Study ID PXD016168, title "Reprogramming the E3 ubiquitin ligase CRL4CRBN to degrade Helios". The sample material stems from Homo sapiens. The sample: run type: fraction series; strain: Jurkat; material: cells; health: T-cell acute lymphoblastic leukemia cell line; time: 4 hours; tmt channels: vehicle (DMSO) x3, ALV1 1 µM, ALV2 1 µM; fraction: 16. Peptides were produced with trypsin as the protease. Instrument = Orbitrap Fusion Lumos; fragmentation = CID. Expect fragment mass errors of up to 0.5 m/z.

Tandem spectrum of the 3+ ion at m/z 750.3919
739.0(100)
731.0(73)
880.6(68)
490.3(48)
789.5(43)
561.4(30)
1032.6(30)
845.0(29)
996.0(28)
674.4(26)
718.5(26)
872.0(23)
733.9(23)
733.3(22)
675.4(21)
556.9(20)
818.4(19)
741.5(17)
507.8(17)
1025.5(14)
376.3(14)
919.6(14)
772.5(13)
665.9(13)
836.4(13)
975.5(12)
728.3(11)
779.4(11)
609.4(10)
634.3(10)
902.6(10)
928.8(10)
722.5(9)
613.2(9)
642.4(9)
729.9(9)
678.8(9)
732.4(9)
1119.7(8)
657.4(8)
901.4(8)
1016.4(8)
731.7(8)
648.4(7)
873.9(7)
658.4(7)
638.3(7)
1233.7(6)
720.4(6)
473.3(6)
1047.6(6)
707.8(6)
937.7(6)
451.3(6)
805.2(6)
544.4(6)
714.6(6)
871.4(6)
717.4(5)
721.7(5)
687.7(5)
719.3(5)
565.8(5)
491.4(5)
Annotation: 731.0 (b11^2+); 880.6 (b14^2+); 490.3 (y2); 789.5 (y5); 561.4 (y3); 1032.6 (b7); 845.0 (b13^2+); 674.4 (b10^2+); 675.4 (y4); 818.4 (b5); 376.3 (y1); 919.6 (b6); 772.5 (y5-NH3); 609.4 (y9^2+); 634.3 (b3); 902.6 (y6); 1119.7 (b8); 901.4 (b6-H2O); 1233.7 (b9); 473.3 (y2-NH3); 544.4 (y3-NH3); 565.8 (y8^2+)
Suggested sequence: (tmt)-EC(cam)DIATLSNNLNNANK(tmt)
Confidence in the match: 99%
Competing matches: -
PTMs: a TMT 6/10/11-plex tag on the N-terminus, carbamidomethylation on C2 and a TMT 6/10/11-plex tag on K16
Molecular formula: C87[13C]8H159N25[15N]2O33S
Calculated monoisotopic mass: 2248.1523 Da
Error: +0.7 ppm
Bonds covered: 12 of 15
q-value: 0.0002
Source protein: E3 ubiquitin-protein ligase Topors (TOPORS, Q9NS56)
Species: Homo sapiens
Neutral mass: 2248.154 Da
Stretches of unproven order: E1-D3, I4-A5